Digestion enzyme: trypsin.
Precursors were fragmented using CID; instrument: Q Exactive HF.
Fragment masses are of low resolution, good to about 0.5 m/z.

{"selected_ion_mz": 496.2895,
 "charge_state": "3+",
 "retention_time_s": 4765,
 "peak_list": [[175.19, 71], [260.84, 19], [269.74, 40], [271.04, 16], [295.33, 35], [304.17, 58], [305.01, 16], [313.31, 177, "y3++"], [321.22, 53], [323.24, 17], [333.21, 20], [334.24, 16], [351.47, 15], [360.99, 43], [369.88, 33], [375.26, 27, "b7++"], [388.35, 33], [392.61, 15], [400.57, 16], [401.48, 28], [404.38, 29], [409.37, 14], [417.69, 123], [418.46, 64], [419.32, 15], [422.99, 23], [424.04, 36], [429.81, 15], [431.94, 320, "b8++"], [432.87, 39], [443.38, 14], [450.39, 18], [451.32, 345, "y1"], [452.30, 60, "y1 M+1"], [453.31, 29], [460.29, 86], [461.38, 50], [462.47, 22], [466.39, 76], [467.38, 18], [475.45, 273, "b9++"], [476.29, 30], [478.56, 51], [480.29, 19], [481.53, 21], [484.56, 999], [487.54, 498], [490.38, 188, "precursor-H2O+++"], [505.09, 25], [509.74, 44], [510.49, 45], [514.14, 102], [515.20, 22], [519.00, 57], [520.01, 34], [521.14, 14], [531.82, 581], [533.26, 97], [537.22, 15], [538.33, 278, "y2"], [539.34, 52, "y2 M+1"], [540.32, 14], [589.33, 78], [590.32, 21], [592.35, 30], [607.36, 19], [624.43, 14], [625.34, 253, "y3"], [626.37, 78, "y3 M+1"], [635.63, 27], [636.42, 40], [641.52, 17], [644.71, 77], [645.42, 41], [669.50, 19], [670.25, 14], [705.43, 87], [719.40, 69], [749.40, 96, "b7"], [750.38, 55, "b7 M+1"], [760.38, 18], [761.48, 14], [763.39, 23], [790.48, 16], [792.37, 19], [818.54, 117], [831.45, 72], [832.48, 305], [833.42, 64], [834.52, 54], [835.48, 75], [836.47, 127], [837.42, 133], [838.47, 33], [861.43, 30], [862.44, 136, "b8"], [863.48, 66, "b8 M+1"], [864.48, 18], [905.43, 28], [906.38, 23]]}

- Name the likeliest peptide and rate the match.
    AQHLADILSSK(tmtpro): near certain, 99%

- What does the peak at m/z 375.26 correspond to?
  m/z 375.26: b7++, the first 7 residues (AQHLADI), charge 2+.

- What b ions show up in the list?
  b7, b8 and b9.

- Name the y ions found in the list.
  y1, y2 and y3.